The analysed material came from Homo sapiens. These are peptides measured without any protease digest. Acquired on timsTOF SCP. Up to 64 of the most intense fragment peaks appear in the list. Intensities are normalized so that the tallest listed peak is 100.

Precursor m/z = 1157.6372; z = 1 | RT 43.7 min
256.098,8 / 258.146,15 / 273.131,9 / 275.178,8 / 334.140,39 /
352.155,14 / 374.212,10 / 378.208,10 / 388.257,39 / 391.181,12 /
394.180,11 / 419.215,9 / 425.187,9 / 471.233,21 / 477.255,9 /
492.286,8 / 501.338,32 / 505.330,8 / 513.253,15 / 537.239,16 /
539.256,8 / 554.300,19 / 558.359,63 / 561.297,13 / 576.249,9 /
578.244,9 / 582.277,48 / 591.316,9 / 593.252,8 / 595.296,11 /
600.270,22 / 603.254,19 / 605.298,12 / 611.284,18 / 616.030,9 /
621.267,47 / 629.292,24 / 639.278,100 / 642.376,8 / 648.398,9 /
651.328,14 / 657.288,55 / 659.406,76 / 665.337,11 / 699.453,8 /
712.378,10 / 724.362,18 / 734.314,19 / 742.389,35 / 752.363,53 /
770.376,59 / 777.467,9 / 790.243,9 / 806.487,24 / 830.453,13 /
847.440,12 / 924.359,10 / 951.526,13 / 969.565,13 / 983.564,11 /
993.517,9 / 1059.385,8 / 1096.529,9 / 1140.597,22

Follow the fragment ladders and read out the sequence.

For the precursor at m/z 1157.6372 in charge state 1+, the neutral mass is 1156.630 Da.

The y ions, taken from the C-terminus, build up from water plus a proton (19.018):
y2 275.178: +256.160 = a gap that may be K + Q (this step gives no order)
y3 388.257: +113.079 = L/I
y4 501.338: +113.081 = L/I
y5 558.359: +57.021 = G
y6 659.406: +101.047 = T
y7 806.487: +147.081 = F
y8 969.565: +163.078 = Y
From the last y ion to the whole peptide (MH+): 188.07 = a gap that may be G + M, or S + T (this step gives no order)

Reading from the N-terminal end, the b series starts at a proton (1.007):
b? 352.155: +351.148 = an unresolved gap
b? 600.270: +248.115 = a gap that may be F + T (this step gives no order)
b? 657.288: +57.018 = G
b? 770.376: +113.088 = L/I
From the end of the b ladder to the whole peptide (MH+, less water): 369.25 = an unresolved gap

Result: <188.07>YFTGLL<256.160>, incomplete where a mass is shown. I and L are not distinguished.

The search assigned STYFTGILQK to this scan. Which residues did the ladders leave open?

188.07: ST, 188.080 by calculation
256.160: QK, 256.154 by calculation
The peptide's calculated mass is 1156.613 Da.

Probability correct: 0.99
Explained peaks:
y(2) 275.178
b(3) 352.155
y(3) 388.257
y(4) 501.338
y(5) 558.359
b(5)-H2O 582.277
b(5) 600.270
a(6) 629.292
b(6)-H2O 639.278
y(6)-NH3 642.376
b(6) 657.288
y(6) 659.406
a(7) 742.389
b(7)-H2O 752.363
b(7) 770.376
y(7) 806.487
y(8)-H2O 951.526
y(8) 969.565
b(9)-H2O 993.517
precursor-NH3 1140.597